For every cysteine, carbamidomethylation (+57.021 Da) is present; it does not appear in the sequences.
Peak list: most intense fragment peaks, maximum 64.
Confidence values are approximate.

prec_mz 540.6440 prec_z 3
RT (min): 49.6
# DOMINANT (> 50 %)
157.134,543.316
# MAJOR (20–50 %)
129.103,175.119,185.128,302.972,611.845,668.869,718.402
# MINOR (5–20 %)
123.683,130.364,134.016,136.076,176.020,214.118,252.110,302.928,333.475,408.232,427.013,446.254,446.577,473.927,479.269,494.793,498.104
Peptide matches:
1. AIVNHPSAALMALRR | 0.90
PTMs: none
Molecular formula: C70H122N24O18S
Mass error: +0.7 ppm
Backbone bonds with an ion: 6 of 14
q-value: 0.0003
Species: Homo sapiens
Measured neutral mass: 1618.910 Da
Peak annotations: a2 = 157.134, y1 = 175.119, b2 = 185.128, int. VN = 214.118, int. NH = 252.110, y13+++ = 479.269, y9++ = 494.793, y10++ = 543.316, y11++ = 611.845, y12++ = 668.869, y13++ = 718.402

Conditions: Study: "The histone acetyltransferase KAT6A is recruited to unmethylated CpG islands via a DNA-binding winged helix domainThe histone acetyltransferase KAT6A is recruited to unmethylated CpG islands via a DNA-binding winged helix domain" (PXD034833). Taxon: Homo sapiens. Digest: trypsin. Fragmentation by HCD; spectra measured on Q Exactive HF.